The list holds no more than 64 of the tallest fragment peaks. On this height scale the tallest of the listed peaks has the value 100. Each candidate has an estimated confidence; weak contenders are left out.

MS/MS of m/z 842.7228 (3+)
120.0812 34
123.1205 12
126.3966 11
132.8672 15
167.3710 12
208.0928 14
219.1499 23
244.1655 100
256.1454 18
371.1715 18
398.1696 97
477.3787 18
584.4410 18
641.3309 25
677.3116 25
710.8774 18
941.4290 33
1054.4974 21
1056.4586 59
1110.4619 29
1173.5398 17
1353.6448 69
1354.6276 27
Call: GGENFAIGGPWSPSLDGENPQGDPK
P(correct): 0.60
Lower-ranked matches: none
Measured neutral mass: 2525.147 Da
Peak annotations:
120.0812 34 imm. F
123.1205 12 ?
126.3966 11 ?
132.8672 15 ?
167.3710 12 ?
208.0928 14 ?
219.1499 23 ?
244.1655 100 y2
256.1454 18 ?
371.1715 18 int PWS
398.1696 97 int GENP
477.3787 18 ?
584.4410 18 ?
641.3309 25 y6
677.3116 25 y13^2
710.8774 18 ?
941.4290 33 y9
1054.4974 21 ?
1056.4586 59 y10
1110.4619 29 ?
1173.5398 17 b12
1353.6448 69 y13
1354.6276 27 ?

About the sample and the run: The study covers Spodoptera frugiperda and Trichoplusia ni. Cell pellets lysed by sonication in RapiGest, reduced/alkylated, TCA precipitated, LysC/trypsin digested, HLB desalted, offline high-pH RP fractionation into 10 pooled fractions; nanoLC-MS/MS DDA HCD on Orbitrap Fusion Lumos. The sample: strain: High Five; material: cells; extract: tryptic peptides, high pH reversed-phase prefractionated; method: MaxQuant Andromeda peak list, HCD FTMS. Cleaved with trypsin. Fragment peaks have been charge-reduced to 1+ wherever their charge could be determined.